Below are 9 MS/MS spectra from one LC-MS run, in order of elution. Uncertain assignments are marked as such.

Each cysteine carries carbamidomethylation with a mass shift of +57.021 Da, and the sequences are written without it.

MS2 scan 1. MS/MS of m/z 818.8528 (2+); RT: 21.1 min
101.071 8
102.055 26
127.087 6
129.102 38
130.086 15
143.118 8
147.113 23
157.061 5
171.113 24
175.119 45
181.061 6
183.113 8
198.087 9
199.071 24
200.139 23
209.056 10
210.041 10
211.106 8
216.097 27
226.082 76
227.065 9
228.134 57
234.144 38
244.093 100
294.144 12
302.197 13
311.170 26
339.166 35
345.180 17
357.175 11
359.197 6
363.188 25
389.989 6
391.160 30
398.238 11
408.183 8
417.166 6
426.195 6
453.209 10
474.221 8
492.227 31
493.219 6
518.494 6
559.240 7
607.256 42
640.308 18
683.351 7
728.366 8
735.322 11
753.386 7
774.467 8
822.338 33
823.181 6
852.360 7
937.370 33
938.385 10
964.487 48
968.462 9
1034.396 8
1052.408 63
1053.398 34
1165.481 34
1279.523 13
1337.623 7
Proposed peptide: ENLNLDDSQDEESK isolated at M+1
Confidence in the match: very strong, 99%
Other contenders: none in contention
Bond coverage: 12 of 13
Species: Phaeodactylum tricornutum
Marked peaks:
101.071: imm. Q
102.055: a1
129.102: y1-H2O
130.086: y1-NH3
147.113: y1
200.139: int NL-CO
216.097: a2
226.082: b2-H2O
227.065: b2-NH3
228.134: int NL
234.144: y2
244.093: b2
339.166: b3-H2O
345.180: y3-H2O
357.175: b3
363.188: y3
453.209: b4-H2O
474.221: y4-H2O
492.227: y4
607.256: y5
735.322: y6
822.338: y7
937.370: y8
1034.396: y9-H2O
1052.408: y9
1165.481: y10
1279.523: y11

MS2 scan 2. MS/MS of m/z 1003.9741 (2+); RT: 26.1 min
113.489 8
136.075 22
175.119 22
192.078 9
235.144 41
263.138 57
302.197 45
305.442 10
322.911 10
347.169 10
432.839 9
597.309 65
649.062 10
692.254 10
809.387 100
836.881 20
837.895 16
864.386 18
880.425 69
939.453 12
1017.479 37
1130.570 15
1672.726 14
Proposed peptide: VYAPSAGDDLHAPDEGHVR isolated at M+1
Confidence in the match: strong, 90%
Other contenders: none in contention
Bond coverage: 8 of 18
Species: Phaeodactylum tricornutum
Marked peaks:
136.075: imm. Y
175.119: y1
235.144: a2
263.138: b2
597.309: y5
809.387: y7
836.881: y16²⁺
880.425: y8
1017.479: y9
1130.570: y10

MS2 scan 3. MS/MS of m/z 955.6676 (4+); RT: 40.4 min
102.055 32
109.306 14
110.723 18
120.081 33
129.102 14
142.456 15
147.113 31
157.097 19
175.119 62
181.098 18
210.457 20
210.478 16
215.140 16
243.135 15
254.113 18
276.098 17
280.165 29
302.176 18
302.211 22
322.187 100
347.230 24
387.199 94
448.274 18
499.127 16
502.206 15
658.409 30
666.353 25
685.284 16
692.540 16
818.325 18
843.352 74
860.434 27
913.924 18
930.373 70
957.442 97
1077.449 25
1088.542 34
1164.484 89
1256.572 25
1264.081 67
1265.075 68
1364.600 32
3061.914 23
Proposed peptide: EPVFDDDENTEPSSTNNTTDQQHQEVGHGSSFIR isolated at M+2
Confidence in the match: weak, 55%
Other contenders: something else (weak, 45%)
Marked peaks:
102.055: a1
120.081: imm. F
175.119: y1
666.353: y6
685.284: b6-H2O
818.325: b7
860.434: y8
1077.449: y29³⁺
1088.542: y10
1264.081: y23²⁺

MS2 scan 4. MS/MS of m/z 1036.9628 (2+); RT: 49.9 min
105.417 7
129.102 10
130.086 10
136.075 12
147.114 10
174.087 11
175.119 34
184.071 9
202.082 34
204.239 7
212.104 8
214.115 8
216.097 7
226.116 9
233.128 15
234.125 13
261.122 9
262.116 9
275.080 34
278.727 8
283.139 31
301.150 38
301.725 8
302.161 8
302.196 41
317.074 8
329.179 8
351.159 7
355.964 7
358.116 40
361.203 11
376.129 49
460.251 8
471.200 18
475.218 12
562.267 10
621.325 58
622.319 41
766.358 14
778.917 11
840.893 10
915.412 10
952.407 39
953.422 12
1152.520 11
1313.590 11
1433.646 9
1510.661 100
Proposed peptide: NSVNFPTCSLGECSGSTVR isolated at M+1
Confidence in the match: strong, 90%
Other contenders: none in contention
Bond coverage: 7 of 18
Species: Phaeodactylum tricornutum
Marked peaks:
174.087: a2
175.119: y1
184.071: b2-H2O
202.082: b2
283.139: b3-H2O
301.150: b3
562.267: b5
766.358: y7
952.407: y9
1152.520: y11
1510.661: y14

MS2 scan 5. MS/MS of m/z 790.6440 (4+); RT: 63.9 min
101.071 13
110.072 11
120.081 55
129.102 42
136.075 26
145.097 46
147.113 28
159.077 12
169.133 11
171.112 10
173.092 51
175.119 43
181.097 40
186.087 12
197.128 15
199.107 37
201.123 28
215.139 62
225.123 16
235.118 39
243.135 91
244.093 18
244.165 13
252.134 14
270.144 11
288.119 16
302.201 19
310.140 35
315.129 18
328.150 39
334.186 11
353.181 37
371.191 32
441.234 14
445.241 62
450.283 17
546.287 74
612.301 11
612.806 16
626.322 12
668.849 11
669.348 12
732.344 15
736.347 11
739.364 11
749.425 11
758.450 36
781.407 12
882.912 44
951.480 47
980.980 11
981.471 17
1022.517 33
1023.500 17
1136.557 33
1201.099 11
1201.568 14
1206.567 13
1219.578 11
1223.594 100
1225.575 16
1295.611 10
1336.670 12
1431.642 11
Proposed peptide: TADPTATVPTELPVPHVHAAEGSFADTPNSK isolated at M+2
Confidence in the match: strong, 90%
Other contenders: none in contention
Bond coverage: 12 of 30
Species: Phaeodactylum tricornutum
Marked peaks:
110.072: imm. H
120.081: imm. F
129.102: y1-H2O
145.097: a2
147.113: y1
173.092: b2
252.134: int PTA-H2O
270.144: int PTA
288.119: b3
310.140: int PTE-H2O
328.150: int PTE
334.186: int VPH
371.191: int PTAT
441.234: int PTEL
445.241: y4
546.287: y5
669.348: b20³⁺
732.344: y7
739.364: b8-H2O
882.912: y17²⁺
980.980: y19²⁺
1201.099: y23²⁺
1336.670: y26²⁺
1431.642: y14

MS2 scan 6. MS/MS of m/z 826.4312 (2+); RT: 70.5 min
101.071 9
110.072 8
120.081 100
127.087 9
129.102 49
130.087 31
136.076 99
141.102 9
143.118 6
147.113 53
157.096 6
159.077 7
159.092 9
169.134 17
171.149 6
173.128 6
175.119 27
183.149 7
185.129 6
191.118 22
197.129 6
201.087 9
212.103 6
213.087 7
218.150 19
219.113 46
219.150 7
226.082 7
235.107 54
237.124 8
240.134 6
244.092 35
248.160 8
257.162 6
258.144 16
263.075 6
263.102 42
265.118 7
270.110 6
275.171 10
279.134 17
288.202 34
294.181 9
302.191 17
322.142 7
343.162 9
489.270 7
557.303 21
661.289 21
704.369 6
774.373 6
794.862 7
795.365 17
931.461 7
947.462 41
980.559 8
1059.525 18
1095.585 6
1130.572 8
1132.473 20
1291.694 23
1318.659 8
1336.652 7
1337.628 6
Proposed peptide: FAISTAGAALEEDVQK isolated at M+2
Confidence in the match: very strong, 99%
Other contenders: none in contention
Bond coverage: 8 of 15
Species: Phaeodactylum tricornutum
Marked peaks:
101.071: imm. Q
120.081: imm. F
129.102: y1-H2O
130.087: y1-NH3
147.113: y1
191.118: a2
219.113: b2
257.162: y2-H2O
258.144: y2-NH3
275.171: y2
343.162: int DVQ
489.270: y4
931.461: y8
1059.525: y10
1130.572: y11
1318.659: y13

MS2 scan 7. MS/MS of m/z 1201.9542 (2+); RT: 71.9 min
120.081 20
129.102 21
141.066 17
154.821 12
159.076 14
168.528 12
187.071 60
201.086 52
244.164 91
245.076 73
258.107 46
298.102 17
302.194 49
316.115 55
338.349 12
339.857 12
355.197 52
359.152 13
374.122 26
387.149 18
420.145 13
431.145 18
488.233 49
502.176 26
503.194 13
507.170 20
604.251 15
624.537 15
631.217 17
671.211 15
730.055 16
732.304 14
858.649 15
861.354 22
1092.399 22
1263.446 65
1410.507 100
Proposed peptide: ADAEDEFDVFGDDDEEDDEPK isolated at M+1
Confidence in the match: very strong, 99%
Other contenders: none in contention
Bond coverage: 11 of 20
Species: Phaeodactylum tricornutum
Marked peaks:
120.081: imm. F
129.102: y1-H2O
159.076: a2
187.071: b2
201.086: int AE
244.164: y2
245.076: int ED
258.107: b3
355.197: y3-H2O
359.152: a4
387.149: b4
488.233: y4
502.176: b5
507.170: int DEFD
631.217: b6
732.304: y6
861.354: y7
1263.446: y11
1410.507: y12

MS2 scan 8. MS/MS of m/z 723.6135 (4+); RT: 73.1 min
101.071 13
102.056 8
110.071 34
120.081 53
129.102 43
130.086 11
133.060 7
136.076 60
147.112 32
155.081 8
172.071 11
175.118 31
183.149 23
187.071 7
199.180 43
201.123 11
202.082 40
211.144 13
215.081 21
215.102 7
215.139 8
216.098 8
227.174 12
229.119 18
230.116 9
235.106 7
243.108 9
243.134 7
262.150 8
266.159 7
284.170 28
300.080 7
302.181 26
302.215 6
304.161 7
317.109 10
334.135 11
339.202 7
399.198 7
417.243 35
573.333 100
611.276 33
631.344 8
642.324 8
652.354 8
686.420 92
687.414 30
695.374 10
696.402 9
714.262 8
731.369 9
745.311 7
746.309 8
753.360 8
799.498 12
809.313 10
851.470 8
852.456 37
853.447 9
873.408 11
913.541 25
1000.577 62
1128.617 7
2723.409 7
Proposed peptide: ILEDDEKCDVVIPLQHLYVPDDHK isolated at M+1
Confidence in the match: strong, 90%
Other contenders: none in contention
Bond coverage: 7 of 23
Species: Phaeodactylum tricornutum
Marked peaks:
101.071: imm. Q
102.056: imm. E
110.071: imm. H
129.102: y1-H2O
130.086: y1-NH3
136.076: imm. Y
147.112: y1
199.180: a2
227.174: b2
266.159: y2-H2O
284.170: y2
339.202: int PLQ
399.198: y3
611.276: y5
731.369: y12²⁺
873.408: y7

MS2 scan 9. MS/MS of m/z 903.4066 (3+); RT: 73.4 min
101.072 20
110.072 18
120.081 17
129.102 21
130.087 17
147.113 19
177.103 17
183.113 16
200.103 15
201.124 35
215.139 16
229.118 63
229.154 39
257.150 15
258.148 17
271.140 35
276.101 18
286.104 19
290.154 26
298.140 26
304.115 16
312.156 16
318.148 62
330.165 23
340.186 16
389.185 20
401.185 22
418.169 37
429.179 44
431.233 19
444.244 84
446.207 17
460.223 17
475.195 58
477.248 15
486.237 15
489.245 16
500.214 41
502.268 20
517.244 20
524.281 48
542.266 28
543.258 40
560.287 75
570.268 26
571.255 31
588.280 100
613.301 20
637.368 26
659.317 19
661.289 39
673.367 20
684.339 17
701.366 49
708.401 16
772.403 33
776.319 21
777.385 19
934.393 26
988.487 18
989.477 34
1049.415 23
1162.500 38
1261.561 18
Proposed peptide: IDTSDAQGFLTCHVLDTGN[Deamidated]GCPAEK isolated at M+1
Confidence in the match: strong, 85%
Other contenders: something else (very weak, 15%)
Bond coverage: 10 of 24
Species: Phaeodactylum tricornutum
Marked peaks:
101.072: imm. Q
110.072: imm. H
120.081: imm. F
129.102: y1-H2O
130.087: y1-NH3
147.113: y1
201.124: a2
229.118: b2
258.148: y2-H2O
286.104: int DTS-H2O
298.140: int PAE
304.115: int DTS
312.156: b3-H2O
330.165: b3
444.244: y4
661.289: y6
776.319: y7
934.393: y9
1049.415: y10
1162.500: y11
1261.561: y12

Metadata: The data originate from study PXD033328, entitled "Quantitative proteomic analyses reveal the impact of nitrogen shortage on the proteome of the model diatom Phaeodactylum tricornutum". The sample analysed here came from Phaeodactylum tricornutum. The study provides a reference proteome of the model diatom Phaeodactylum tricornutum under nitrogen shortage. Cells were grown for 7 days in triplicate flasks in nitrogen-rich (10N10P) or nitrate-free (00N10P) artificial seawater medium, and proteomes were compared by label-free quantitative proteomics. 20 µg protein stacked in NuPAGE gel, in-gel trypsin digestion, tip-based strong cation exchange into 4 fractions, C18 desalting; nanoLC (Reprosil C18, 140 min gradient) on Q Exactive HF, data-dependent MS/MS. Recorded for this sample: strain: Pt1 CCMP2561; material: cells; time: 7 days. Digestion enzyme: trypsin. These are HCD spectra acquired on Q Exactive HF.